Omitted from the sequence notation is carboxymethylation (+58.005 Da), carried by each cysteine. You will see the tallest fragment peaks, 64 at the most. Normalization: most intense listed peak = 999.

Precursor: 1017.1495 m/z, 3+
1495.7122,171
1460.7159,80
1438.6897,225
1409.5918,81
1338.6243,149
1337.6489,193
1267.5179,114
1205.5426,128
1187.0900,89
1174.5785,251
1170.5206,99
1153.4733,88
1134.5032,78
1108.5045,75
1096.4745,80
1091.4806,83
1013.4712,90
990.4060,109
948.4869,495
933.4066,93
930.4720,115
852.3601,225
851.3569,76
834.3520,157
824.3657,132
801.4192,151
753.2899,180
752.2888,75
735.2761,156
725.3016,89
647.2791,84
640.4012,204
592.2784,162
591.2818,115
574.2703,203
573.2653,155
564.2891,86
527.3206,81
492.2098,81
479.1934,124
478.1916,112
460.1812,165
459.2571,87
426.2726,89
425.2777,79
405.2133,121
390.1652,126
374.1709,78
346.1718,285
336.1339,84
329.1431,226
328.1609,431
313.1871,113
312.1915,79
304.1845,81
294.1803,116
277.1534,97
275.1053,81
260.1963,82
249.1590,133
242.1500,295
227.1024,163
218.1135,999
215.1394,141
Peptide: KSPLTICFPEYTGPNTYEDAAAYIQAQ, 99%
Mods: only the fixed ones; Elemental formula: C137H201N31O46S; Intensity explained: 60%; Bond coverage: 13 of 26; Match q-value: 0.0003; Measured neutral mass: 3048.427 Da; Specificity: one end was not made by the enzyme; Order taken from the database: K1-P3, P9-E10, P14-Y23, A26-Q27
Annotated peaks: y2+ = 218.11, y3+ = 346.17, y4+ = 459.26, b3+ = 313.19, b4+ = 426.27, b5+ = 527.32, b6+ = 640.40, b7+ = 801.42, b8+ = 948.49, b10+ = 1174.58, b11+ = 1337.65, b12+ = 1438.69, b13+ = 1495.71, y3-H2O+ = 328.16, y3-NH3+ = 329.14, b6-NH3++ = 312.19, b8-H2O+ = 930.47, b20-H2O++ = 1134.50, b21-NH3++ = 1170.52, b22-H2O++ = 1205.54, int(LT) = 215.14, int(PE) = 227.10, int(IQ) = 242.15, int(YI-CO) = 249.16, int(IC) = 275.11, int(YI) = 277.15, int(FPE) = 374.17, int(PEY) = 390.17, int(YIQ) = 405.21, int(PLTI) = 425.28

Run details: The study covers Callithrix jacchus and Mus musculus. Sample details: health: normal; time: adult; extract: postsynaptic density fraction. The peptides result from digestion with trypsin. Recorded with HCD fragmentation (instrument: Q Exactive HF-X).